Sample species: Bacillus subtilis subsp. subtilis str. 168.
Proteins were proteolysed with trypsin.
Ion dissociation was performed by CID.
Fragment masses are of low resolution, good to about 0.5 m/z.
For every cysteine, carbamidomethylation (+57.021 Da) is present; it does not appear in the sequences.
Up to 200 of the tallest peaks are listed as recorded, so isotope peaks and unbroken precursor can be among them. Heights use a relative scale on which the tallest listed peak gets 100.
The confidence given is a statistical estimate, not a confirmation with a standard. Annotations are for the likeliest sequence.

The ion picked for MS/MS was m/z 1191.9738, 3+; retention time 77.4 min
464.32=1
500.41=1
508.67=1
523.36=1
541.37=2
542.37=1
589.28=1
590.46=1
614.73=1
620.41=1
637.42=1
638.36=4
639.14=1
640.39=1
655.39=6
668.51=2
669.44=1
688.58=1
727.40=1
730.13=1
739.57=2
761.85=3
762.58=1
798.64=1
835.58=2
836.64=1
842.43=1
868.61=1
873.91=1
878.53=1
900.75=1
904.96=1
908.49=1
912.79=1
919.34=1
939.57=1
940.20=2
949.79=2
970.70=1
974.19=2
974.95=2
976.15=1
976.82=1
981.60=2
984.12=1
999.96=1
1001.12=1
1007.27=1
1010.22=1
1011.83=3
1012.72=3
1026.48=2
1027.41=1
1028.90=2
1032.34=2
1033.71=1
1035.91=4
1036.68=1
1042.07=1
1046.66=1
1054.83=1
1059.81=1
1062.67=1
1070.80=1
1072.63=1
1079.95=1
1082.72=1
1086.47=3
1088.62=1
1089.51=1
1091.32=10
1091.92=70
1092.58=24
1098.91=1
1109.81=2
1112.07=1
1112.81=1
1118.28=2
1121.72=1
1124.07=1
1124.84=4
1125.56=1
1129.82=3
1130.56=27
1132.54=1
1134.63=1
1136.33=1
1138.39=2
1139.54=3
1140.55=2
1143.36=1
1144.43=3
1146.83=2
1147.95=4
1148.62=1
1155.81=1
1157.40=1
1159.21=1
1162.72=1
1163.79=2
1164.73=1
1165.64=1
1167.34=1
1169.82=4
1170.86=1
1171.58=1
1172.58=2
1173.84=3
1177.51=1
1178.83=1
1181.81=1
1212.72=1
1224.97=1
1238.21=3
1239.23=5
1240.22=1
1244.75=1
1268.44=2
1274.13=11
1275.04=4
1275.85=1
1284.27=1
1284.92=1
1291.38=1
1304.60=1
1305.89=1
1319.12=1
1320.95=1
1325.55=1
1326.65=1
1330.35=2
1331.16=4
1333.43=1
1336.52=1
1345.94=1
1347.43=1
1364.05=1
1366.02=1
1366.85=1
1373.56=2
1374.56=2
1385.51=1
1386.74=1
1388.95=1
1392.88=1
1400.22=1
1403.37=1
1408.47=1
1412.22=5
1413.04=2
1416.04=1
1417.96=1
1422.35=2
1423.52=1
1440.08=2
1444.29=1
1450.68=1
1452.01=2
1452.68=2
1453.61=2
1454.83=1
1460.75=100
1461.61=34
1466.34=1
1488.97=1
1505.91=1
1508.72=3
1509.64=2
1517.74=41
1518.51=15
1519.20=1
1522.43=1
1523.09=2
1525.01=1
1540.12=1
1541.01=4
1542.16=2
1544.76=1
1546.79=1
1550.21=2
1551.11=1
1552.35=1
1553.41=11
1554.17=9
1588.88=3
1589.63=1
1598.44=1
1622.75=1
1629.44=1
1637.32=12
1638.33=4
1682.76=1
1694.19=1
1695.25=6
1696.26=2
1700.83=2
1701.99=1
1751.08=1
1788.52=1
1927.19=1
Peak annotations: [(638.36, "b7-NH3"), (655.39, "b7"), (761.85, "y14++"), (1035.91, "y30+++"), (1091.92, "y32+++"), (1092.58, "y10-NH3"), (1138.39, "y22++"), (1172.58, "y23-H2O++"), (1238.21, "y24++"), (1274.13, "y25++"), (1460.75, "y28++"), (1517.74, "y29++"), (1523.09, "y14"), (1588.88, "y31++"), (1637.32, "y32++")]
Candidate: SVDPAANPYLALSVLLAAGLDGIKN[Deamidated]KLEAPAPIDR
Assignment confidence: 0.95
Modified residues: deamidation on N25; Mass error: -12.8 ppm; Cleavages seen: 9 of 34; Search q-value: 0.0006; Observed mass: 3572.900 Da